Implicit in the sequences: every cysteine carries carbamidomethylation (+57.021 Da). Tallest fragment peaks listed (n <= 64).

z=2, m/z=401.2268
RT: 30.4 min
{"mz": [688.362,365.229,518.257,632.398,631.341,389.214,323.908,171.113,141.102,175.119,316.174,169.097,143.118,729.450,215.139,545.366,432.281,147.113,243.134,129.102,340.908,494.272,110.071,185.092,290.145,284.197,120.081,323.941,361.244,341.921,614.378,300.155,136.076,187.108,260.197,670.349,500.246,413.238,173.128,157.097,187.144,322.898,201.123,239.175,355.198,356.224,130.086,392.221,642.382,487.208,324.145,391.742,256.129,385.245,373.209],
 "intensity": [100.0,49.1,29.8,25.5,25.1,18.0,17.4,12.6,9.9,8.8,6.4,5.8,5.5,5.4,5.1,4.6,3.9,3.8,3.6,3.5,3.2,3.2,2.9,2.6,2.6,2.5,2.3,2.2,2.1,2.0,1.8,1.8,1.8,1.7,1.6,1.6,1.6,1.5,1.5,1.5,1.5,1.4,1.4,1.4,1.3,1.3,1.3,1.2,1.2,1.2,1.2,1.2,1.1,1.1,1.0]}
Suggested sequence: IGLEVDR [99%]
PTMs: none; Molecular formula: C34H60N10O12; Monoisotopic mass: 800.4392 Da; Precursor error: -0.2 ppm; Intensity explained: 57%; Bonds covered: 6 of 6; Precursor neutral mass: 800.439 Da; Residues the ladder does not order: none
Peak labels:
ion	m/z
y6	688.362
y4	518.257
y5	631.341
y3	389.214
b2	171.113
y1	175.119
y5++	316.174
a2	143.118
internal LE-CO	215.139
internal LE	243.134
y2	290.145
b3	284.197
internal GLE	300.155
y6-H2O	670.349
y4-H2O	500.246
b4	413.238
parent-H2O++	392.221
a4	385.245

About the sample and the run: The sample: run type: standard. Ions fragmented via HCD. No biological sample was used; the peptides were synthesised.